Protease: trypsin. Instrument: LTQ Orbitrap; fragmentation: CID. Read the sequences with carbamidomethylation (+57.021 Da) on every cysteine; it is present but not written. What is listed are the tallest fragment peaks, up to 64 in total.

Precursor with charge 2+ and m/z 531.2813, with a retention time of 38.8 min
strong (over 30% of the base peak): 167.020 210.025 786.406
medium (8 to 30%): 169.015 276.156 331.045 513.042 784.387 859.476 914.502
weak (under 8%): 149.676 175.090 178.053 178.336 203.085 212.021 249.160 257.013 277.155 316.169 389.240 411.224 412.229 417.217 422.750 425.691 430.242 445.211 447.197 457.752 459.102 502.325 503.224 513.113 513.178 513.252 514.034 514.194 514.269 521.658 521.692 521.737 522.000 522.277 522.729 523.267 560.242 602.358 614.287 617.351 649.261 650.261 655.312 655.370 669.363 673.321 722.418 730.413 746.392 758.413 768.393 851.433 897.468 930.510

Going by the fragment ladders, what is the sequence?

The 2+ precursor at m/z 531.2813 corresponds to a neutral mass of 1060.548 Da.

y ladder, read from the C-terminal end, beginning with water plus a proton (19.018):
y2 276.156: +257.138 = a gap consistent with E + K, or R + T
y3 389.240: +113.084 = L/I
y4 502.325: +113.085 = L/I
y5 617.351: +115.026 = D
y6 746.392: +129.041 = E
y7 859.476: +113.084 = L/I
y8 930.510: +71.034 = A
Taking the last y ion from MH+ leaves 131.05 = M

b ladder (N-terminus first), start = proton (1.007):
b2 203.085: +202.078 = a gap consistent with A + M, or D + S, or T + T
b3 316.169: +113.084 = L/I
b4 445.211: +129.042 = E
b5 560.242: +115.031 = D
b6 673.321: +113.079 = L/I
b7 786.406: +113.085 = L/I
b8 914.502: +128.096 = K
Subtracting water and the last b ion from MH+: 129.04 = E

Match: MALEDLIKE, calculated mass 1060.547 Da. Caveat: nothing in these steps tells L from I.

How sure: 0.99
Marked peaks:
a2: 175.09
b2: 203.09
y2: 276.16
b3: 316.17
y3: 389.24
a4: 417.22
y7^2: 430.24
b4: 445.21
b8^2: 457.75
y4: 502.33
parent-H2O^2: 522.28
b5: 560.24
y5: 617.35
b6-H2O: 655.31
b6: 673.32
y6: 746.39
a7: 758.41
b7-H2O: 768.39
b7: 786.41
y7: 859.48
b8-NH3: 897.47
b8: 914.50
y8: 930.51